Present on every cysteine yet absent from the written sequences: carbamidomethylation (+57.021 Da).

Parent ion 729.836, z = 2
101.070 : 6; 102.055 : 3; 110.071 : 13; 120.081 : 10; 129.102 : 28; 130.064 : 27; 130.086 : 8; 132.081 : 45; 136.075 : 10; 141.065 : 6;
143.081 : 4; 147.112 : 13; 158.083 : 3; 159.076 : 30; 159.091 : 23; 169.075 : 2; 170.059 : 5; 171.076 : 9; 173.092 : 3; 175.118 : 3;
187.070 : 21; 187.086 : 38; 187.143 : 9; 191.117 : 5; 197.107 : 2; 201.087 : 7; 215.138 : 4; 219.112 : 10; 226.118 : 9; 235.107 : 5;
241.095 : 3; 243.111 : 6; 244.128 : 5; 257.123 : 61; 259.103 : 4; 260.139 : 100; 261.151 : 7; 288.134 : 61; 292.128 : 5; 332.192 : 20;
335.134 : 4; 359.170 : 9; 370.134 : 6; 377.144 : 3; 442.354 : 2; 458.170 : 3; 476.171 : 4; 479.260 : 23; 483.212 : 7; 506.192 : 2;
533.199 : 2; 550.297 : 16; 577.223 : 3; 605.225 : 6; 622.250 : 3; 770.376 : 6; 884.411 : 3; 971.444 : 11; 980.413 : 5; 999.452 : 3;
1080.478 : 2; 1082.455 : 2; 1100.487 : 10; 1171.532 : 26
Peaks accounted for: 147.11 (y1 +K), 261.15 (y2 +N), 332.19 (y3 +A), 479.26 (y4 +F), 550.30 (y5 +A), 770.38 (y7 +GY), 884.41 (y8 +N), 971.44 (y9 +S), 1100.49 (y10 +E), 1171.53 (y11 +A), 288.13 (b2 +TW), 359.17 (b3 +A), 980.41 (b9), 129.10 (y1-H2O), 130.09 (y1-NH3), 244.13 (y2-NH3), 260.14 (a2), 173.09 (int. AE-CO), 191.12 (int. AF-CO), 201.09 (int. AE), 219.11 (int. AF), 235.11 (int. YA), 259.10 (int. SNG), 292.13 (int. GYA), 335.13 (int. NGY), 102.06 (immonium E), 120.08 (immonium F), 136.08 (immonium Y), 159.09 (immonium W)
What it could be:
#1 TWAESNGYAFANK (almost certain)
Modified residues: none
Elemental formula: C66H91N17O21
Share of listed intensity explained: 55%
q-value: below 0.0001

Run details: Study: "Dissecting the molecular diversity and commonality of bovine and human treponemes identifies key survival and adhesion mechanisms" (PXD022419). The sample: material: cell pellet. Cleaved with trypsin. MS used: Q Exactive.